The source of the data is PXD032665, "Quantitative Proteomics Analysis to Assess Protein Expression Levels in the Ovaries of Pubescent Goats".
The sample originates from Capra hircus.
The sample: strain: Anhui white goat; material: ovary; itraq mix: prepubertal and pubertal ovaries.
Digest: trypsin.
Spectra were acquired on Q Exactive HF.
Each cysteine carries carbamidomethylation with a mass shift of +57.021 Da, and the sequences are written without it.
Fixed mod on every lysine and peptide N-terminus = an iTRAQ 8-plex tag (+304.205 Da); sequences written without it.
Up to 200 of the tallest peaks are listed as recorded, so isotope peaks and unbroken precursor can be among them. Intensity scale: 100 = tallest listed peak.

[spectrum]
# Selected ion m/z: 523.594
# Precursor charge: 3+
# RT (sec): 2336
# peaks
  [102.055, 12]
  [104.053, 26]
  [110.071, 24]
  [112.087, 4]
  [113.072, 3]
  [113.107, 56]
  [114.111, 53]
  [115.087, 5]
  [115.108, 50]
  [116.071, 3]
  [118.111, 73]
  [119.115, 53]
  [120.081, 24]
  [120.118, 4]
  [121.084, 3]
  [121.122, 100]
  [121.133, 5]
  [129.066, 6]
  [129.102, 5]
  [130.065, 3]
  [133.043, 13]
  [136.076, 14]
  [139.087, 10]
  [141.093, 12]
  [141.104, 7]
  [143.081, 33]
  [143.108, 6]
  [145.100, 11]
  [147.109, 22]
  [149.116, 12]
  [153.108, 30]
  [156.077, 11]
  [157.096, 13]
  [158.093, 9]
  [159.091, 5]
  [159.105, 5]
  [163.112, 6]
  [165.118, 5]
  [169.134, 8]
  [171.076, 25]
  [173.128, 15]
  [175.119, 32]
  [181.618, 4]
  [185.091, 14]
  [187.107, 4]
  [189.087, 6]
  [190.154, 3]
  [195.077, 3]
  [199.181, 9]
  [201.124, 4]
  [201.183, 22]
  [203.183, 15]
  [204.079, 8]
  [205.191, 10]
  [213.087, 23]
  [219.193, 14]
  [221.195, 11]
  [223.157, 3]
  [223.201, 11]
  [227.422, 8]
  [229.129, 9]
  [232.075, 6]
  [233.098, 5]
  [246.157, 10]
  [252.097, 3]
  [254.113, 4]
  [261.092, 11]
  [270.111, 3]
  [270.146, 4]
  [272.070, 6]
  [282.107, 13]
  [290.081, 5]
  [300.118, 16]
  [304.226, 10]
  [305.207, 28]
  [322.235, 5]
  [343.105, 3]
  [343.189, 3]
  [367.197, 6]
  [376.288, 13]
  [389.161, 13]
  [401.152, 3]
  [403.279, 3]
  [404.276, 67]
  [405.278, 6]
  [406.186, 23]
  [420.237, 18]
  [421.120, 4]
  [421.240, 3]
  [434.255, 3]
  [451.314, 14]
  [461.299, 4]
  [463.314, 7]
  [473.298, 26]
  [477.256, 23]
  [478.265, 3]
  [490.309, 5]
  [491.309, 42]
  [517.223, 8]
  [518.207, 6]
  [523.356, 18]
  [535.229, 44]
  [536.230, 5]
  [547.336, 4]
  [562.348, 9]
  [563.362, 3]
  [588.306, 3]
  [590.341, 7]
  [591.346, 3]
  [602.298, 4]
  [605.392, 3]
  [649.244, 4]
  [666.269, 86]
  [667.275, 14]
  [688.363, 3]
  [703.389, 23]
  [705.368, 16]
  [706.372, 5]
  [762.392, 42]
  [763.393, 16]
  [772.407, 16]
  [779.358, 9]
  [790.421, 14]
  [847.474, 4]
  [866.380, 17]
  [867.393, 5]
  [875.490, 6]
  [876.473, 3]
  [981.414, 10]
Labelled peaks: 175.119 is y1 +R, 246.157 is y2 +A, 406.186 is y3 +C, 535.229 is y4 +E, 666.269 is y5 +M, 779.358 is y6 +I, 866.380 is y7 +S, 981.414 is y8 +D, 404.276 is b1 +V, 491.309 is b2 +S, 703.389 is b4 +PD, 790.421 is b5 +S, 158.093 is y1-NH3, 229.129 is y2-NH3, 389.161 is y3-NH3, 517.223 is y4-H2O, 518.207 is y4-NH3, 649.244 is y5-NH3, 473.298 is b2-H2O, 772.407 is b5-H2O, 376.288 is a1, 463.314 is a2, 282.107 is SPD-H2O internal, 300.118 is SPD internal, 421.120 is MEC internal, 102.055 is E immonium, 104.053 is M immonium, 112.087 is R-NH3 immonium, 133.043 is C(cam) immonium, 113.107 is reporter, 114.111 is reporter, 115.108 is reporter, 118.111 is reporter, 119.115 is reporter, 120.118 is reporter, 121.122 is reporter, 405.278 is b1 isotope, 536.230 is y4 isotope, 667.275 is y5 isotope
Match: VSPDSIMECAR (almost certain)
PTMs: only the fixed ones | Molecular formula: C57[13C]7H109N18[15N]O22S2 | Theoretical neutral mass: 1567.7641 Da | Explained intensity: 54% | Bond coverage: 10 of 10 | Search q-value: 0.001 | Precursor neutral mass: 1567.760 Da | Order taken from the database: none